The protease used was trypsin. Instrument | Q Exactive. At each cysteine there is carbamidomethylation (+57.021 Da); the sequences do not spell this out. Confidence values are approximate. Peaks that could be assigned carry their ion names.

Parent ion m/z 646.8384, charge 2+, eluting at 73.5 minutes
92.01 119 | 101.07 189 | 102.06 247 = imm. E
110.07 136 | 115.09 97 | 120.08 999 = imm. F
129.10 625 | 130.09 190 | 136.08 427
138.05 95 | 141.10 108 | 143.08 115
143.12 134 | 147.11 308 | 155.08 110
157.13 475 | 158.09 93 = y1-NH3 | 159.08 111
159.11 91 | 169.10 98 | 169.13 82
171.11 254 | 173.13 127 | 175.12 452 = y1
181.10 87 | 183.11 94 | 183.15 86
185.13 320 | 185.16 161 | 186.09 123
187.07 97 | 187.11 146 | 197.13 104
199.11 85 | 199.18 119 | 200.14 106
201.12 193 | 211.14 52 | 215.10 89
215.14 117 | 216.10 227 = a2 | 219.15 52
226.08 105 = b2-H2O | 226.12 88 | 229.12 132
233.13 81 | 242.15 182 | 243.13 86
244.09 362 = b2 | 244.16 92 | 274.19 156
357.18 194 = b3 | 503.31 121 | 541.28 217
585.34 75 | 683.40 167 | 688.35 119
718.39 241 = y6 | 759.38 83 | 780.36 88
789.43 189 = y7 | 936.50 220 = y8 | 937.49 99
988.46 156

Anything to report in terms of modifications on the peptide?
No, none.

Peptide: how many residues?
A total of 11 residues.

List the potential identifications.
NELFAPTMTLR - very high, 98%

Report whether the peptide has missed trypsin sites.
None present.